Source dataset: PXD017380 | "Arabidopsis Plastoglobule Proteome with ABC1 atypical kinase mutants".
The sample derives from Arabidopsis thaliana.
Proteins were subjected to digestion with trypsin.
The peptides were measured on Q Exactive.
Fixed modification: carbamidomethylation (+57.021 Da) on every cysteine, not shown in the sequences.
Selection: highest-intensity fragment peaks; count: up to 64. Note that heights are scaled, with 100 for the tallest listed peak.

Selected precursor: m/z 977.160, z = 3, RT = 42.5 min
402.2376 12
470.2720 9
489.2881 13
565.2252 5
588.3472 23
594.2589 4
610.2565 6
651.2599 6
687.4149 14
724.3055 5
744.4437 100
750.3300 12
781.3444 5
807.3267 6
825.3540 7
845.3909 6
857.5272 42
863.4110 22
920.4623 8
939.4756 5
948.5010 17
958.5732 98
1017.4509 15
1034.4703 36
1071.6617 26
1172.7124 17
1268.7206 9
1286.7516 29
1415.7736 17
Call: VGQSCFAIGNPYGYENTLTIGVVSGLGR (90%)
Modifications: only the fixed ones
Chemical formula: C129H201N35O41S
Calculated mass: 2928.4440 Da
Explained intensity: 88%
Backbone bonds with an ion: 13 of 27
Residues the ladder does not order: V1-A7, G9-N10, P11-Y14, S24-R28
Fragment ions:
402.2376 12 ?
470.2720 9 ?
489.2881 13 y5
565.2252 5 ?
588.3472 23 y6
594.2589 4 ?
610.2565 6 int PYGYE
651.2599 6 ?
687.4149 14 y7
724.3055 5 ?
744.4437 100 y8
750.3300 12 b7
781.3444 5 ?
807.3267 6 ?
825.3540 7 ?
845.3909 6 b8-18
857.5272 42 y9
863.4110 22 b8
920.4623 8 ?
939.4756 5 y18-18^2
948.5010 17 y18^2
958.5732 98 y10
1017.4509 15 b10-17
1034.4703 36 b10
1071.6617 26 y11
1172.7124 17 y12
1268.7206 9 y13-18
1286.7516 29 y13
1415.7736 17 y14